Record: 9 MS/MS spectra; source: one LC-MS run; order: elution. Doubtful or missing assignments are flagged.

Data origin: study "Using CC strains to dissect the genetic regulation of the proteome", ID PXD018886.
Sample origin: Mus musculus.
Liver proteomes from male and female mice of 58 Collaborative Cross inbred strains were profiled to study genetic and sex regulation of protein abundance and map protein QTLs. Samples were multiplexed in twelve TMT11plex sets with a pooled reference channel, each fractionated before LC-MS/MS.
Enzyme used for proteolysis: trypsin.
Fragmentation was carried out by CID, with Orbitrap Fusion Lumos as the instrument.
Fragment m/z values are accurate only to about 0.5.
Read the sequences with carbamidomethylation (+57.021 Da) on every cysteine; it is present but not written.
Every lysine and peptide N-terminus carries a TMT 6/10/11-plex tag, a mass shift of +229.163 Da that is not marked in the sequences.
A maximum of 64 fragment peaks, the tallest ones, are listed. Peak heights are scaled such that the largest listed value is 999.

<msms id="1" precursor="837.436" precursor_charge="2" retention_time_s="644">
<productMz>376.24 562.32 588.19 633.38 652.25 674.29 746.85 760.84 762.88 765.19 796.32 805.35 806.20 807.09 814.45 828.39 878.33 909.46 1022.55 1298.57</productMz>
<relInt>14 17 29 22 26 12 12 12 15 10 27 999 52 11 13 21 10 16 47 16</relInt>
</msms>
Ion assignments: y7 at 1022.55 | y5 at 796.32 | b3 at 652.25 | y4 at 633.38 | precursor-H2O²⁺ at 828.39 | y3 at 562.32 | b9 at 1298.57 | y1 at 376.24
Best candidate: M[Oxidation]CDIIYAGEK (confidence 0.90)
From protein: Enoyl-CoA hydratase, mitochondrial (Echs1, Q8BH95)

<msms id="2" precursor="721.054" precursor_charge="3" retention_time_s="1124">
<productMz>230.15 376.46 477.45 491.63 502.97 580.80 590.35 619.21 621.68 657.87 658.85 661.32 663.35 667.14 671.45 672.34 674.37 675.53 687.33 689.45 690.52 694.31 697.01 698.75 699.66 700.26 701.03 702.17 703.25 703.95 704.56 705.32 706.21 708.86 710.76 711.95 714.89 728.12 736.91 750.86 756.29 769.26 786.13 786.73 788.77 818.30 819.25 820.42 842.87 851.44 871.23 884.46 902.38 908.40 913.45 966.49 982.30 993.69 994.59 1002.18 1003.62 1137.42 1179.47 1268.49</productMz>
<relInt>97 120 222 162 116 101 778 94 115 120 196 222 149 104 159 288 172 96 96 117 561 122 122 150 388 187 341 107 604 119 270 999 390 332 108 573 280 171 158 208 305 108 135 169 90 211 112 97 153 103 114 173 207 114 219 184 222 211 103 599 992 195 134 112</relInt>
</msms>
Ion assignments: no ion series assigned
Best candidate: unidentified

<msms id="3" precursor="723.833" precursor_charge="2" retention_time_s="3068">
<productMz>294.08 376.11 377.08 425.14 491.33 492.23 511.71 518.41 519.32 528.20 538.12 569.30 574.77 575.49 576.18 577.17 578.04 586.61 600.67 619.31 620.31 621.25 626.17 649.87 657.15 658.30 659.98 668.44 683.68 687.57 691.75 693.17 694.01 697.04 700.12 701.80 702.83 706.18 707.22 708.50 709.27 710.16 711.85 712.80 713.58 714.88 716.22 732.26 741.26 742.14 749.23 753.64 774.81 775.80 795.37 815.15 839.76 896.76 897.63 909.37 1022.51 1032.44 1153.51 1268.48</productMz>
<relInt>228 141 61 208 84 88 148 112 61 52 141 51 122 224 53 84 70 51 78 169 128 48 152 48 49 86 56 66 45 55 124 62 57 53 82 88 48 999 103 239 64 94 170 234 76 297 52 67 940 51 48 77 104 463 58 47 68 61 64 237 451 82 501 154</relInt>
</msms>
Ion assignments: y6 at 706.18 | b5 at 741.26 | b9 at 1153.51 | b8 at 1022.51 | precursor-H2O²⁺ at 714.88 | b7 at 909.37 | y2 at 294.08 | y3 at 425.14 | b10 at 1268.48 | y4 at 538.12 | y6 M+1 at 707.22 | b5 M+1 at 742.14
Best candidate: FSGGYPALMDC (confidence 0.99)
From protein: Protein NipSnap homolog 1 (Nipsnap1, O55125)

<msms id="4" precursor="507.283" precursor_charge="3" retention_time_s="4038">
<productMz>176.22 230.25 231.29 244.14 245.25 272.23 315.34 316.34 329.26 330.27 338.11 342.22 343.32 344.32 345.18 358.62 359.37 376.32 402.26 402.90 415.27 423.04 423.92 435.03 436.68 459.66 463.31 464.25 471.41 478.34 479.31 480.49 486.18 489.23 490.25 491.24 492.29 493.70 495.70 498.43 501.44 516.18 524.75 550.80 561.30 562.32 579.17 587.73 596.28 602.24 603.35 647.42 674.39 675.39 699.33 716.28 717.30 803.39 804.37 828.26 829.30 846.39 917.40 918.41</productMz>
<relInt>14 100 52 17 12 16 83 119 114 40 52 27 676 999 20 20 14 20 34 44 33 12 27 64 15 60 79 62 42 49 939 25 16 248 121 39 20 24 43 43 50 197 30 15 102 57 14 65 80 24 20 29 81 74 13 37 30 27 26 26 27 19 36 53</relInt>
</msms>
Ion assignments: y8²⁺ at 479.31 | b1 at 343.32 | y4 at 489.23 | b7²⁺ at 516.18 | y3 at 329.26 | b3 at 561.30 | a1 at 315.34 | b4 at 674.39 | y6 at 716.28 | b6 at 917.40 | b5²⁺ at 402.26 | b5 at 803.39 | y5 at 602.24
Best candidate: LAFIENLCGPR isolated at M+1 (confidence 0.95)

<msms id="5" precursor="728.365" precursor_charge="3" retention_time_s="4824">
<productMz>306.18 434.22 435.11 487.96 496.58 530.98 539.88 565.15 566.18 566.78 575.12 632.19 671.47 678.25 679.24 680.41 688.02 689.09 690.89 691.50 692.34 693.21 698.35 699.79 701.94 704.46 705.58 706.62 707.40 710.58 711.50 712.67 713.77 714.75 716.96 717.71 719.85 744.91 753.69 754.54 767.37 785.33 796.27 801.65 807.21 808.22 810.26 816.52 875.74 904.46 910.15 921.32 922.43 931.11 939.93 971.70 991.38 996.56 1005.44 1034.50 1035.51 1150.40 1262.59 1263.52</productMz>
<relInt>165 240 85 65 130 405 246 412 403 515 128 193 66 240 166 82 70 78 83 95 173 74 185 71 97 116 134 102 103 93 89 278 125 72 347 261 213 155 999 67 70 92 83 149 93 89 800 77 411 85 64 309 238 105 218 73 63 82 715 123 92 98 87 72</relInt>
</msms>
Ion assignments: b12²⁺ at 753.69 | b13²⁺ at 810.26 | b16²⁺ at 1005.44 | y4 at 565.15 | b14²⁺ at 875.74 | b8-H2O²⁺ at 530.98 | y7 at 921.32 | b8²⁺ at 539.88 | y3 at 434.22 | y5 at 678.25 | b15²⁺ at 939.93 | y2 at 306.18 | b9²⁺ at 575.12 | y8 at 1034.50 | y6 at 807.21 | y8 M+1 at 1035.51 | b10 at 1262.59 | y3 M+1 at 435.11 | b11²⁺ at 689.09 | b10 M+1 at 1263.52 | b7 at 991.38
Best candidate: AYNIGDQSAINELMQMR (confidence 0.90)
From protein: Signal recognition particle subunit SRP68 (Srp68, Q8BMA6)

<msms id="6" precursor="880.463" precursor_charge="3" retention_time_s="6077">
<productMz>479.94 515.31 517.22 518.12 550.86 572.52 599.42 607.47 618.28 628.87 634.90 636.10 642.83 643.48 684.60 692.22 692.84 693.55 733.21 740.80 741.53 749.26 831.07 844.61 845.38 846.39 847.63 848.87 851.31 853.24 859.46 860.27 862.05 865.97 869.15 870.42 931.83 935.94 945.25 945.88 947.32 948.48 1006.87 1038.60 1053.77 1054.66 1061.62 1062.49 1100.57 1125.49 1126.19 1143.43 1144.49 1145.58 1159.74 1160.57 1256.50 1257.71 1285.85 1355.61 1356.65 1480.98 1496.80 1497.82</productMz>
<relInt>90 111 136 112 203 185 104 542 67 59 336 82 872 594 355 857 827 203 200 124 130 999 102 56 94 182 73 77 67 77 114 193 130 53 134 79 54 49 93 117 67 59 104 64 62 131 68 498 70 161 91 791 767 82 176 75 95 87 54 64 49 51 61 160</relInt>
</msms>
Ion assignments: b14²⁺ at 749.26 | b12²⁺ at 642.83 | b13²⁺ at 692.22 | y10 at 1143.43 | b11²⁺ at 607.47 | b20²⁺ at 1062.49 | b10²⁺ at 550.86 | y6 or b5 at 733.21 | y10²⁺ at 572.52 | y7 at 846.39 | y10-H2O at 1125.49 | y4 at 517.22 | y11 at 1256.50 | b7-NH3 at 870.42 | b10 at 1100.57 | y8 at 947.32 | y5 at 618.28 | y12 at 1355.61 | b14 at 1496.80 | y11²⁺ at 628.87 | y12 M+1 at 1356.65
Best candidate: N[Deamidated]SGM[Oxidation]PPGAAAIAVLPVTLDTPMNR (confidence 0.75)

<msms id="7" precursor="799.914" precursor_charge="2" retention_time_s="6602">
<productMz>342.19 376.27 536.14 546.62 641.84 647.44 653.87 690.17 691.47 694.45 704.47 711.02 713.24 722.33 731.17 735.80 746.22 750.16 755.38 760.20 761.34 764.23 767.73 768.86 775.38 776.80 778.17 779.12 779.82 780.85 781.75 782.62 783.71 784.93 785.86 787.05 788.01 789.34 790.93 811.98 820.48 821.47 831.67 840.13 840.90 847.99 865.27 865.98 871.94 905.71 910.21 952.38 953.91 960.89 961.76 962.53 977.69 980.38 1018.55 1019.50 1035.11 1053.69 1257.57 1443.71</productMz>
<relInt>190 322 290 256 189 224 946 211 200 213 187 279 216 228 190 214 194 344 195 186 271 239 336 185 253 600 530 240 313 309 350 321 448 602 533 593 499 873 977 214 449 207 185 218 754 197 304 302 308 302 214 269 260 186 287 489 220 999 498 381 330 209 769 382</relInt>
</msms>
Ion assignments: precursor-H2O²⁺ at 790.93 | b5 at 789.34 | b9 at 1257.57 | b10 at 1443.71 | b6 at 952.38 | y5 at 647.44 | b4 at 690.17 | b7 at 1053.69 | y2 at 342.19
Best candidate: FAELVYTGFWH (confidence 0.98)
From protein: Argininosuccinate synthase (Ass1, P16460)

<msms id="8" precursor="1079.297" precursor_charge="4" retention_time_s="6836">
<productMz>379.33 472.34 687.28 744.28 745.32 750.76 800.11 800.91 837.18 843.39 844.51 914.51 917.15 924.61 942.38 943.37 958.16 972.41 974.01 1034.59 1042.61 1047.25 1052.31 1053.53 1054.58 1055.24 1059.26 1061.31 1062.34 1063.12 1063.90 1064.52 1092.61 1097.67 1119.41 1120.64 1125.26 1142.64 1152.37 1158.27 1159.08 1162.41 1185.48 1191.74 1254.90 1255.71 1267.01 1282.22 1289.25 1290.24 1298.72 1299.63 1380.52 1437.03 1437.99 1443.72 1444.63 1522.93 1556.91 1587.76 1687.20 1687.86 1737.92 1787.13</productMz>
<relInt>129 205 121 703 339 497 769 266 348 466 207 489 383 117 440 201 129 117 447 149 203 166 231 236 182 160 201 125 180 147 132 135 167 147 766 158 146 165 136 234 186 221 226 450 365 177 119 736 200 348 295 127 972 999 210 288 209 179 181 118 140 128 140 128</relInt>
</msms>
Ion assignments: b11²⁺ at 800.11 | y8 at 744.28 | b10²⁺ at 750.76 | y9 at 843.39 | b14²⁺ at 974.01 | y10 at 942.38 | b13²⁺ at 917.15 | b19²⁺ at 1254.90 | y8 M+1 at 745.32 | y15 at 1443.72 | b15²⁺ at 1053.53 | y23²⁺ at 1185.48 | y15 M+1 at 1444.63 | y9 M+1 at 844.51 | y4 at 472.34 | y10 M+1 at 943.37 | b20-H2O²⁺ at 1289.25 | y16 at 1556.91 | y12 at 1142.64 | b27²⁺ at 1687.20 | b3²⁺ at 379.33 | y21²⁺ at 1061.31 | y7 at 687.28
Best candidate: LGKPEDCAGIVSFLCSEDASYIN[Deamidated]GETVVVGGGTPSRL (confidence 0.55)

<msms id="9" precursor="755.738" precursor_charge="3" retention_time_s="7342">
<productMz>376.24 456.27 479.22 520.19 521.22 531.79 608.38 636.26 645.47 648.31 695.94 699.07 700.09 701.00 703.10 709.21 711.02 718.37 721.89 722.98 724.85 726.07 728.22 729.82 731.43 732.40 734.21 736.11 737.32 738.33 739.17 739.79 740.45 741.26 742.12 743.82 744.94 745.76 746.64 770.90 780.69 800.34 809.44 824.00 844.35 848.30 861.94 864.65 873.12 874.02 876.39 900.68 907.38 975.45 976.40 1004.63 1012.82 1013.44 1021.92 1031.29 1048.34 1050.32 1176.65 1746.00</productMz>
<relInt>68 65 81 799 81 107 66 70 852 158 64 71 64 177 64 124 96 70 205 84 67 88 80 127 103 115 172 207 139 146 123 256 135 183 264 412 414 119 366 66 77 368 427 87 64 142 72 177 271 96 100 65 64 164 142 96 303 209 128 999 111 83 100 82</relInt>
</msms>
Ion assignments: b10²⁺ at 645.47 | y5 at 520.19 | b13²⁺ at 809.44 | b13-H2O²⁺ at 800.34 | b17-H2O²⁺ at 1012.82 | b14-H2O²⁺ at 864.65 | b7 at 975.45 | y6 at 648.31 | y8 at 848.30 | b17²⁺ at 1021.92 | b11²⁺ at 709.21 | b8²⁺ at 531.79 | b9 at 1176.65 | b18²⁺ at 1050.32 | b14 at 1746.00 | y5 M+1 at 521.22 | b4 at 718.37 | b10-H2O²⁺ at 636.26 | b2 at 456.27 | b6-H2O at 844.35
Best candidate: LLDFGSLSNLQVTQPTVGM[Oxidation] (confidence 0.90)
From protein: Small ribosomal subunit protein eS17 (Rps17, P63276)